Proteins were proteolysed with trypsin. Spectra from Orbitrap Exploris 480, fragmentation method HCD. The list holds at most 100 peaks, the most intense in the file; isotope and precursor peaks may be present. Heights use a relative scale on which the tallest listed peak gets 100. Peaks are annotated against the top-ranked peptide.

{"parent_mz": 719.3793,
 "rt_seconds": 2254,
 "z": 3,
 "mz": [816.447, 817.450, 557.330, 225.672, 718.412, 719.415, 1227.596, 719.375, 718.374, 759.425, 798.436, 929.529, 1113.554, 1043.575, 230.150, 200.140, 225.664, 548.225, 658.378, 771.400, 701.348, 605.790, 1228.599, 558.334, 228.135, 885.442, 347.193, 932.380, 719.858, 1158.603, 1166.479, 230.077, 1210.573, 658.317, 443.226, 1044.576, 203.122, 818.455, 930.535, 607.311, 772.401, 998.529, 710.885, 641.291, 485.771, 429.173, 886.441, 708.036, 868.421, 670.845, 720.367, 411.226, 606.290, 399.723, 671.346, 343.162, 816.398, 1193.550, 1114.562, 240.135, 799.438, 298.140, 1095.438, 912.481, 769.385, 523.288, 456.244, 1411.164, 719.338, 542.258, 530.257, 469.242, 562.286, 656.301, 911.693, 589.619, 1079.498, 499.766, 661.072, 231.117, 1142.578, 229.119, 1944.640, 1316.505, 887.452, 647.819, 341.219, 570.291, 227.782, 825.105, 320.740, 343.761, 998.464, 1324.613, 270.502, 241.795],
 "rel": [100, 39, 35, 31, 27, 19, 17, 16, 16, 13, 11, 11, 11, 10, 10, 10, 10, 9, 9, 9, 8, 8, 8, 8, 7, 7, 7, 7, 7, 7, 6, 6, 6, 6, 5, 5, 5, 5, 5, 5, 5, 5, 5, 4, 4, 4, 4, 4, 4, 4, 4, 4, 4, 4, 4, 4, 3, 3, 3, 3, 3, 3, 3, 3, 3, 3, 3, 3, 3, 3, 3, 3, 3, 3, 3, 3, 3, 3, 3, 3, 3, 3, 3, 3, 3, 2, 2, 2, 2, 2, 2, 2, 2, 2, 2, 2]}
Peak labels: 347.193 y3 +AEK, 557.330 y5 +PL, 658.378 y6 +T, 759.425 y7 +T, 816.447 y8 +G, 929.529 y9 +I, 1043.575 y10 +N, 1158.603 y11 +D, 230.150 b2 +TK, 530.257 b5 +DGQ, 658.317 b6 +Q, 771.400 b7 +L, 885.442 b8 +N, 443.226 b8++, 998.529 b9 +L, 499.766 b9++, 1113.554 b10 +D, 1227.596 b11 +N, 670.845 b12++ +I, 798.436 y8-H2O, 399.723 y8-H2O++, 641.291 b6-NH3, 868.421 b8-NH3, 1210.573 b11-NH3, 605.790 b11-NH3++, 719.375 prec+++, 200.140 int. LN-CO, 228.135 int. LN, 229.119 int. LD, 230.077 int. DN, 341.219 int. LNL, 343.162 int. NLD, 411.226 int. PLAE, 429.173 int. DGQQ, 456.244 int. LNLD, 558.334 y5 13C, 606.290 b11-NH3++ 13C, 671.346 b12++ 13C, 772.401 b7 13C, 799.438 y8-H2O 13C, 817.450 y8 13C, 818.455 y8 13C2, 886.441 b8 13C, 887.452 b8 13C2, 930.535 y9 13C, 1044.576 y10 13C, 1114.562 b10 13C, 1228.599 b11 13C
Rank 1: TKDGQQLNLDNIGTTPLAEK
Reliability: 99%
Matched intensity: 65%; Bonds covered: 13 of 19; Order not fixed by the main ion series: T1-K2, D3-Q5, P16-L17, A18-K20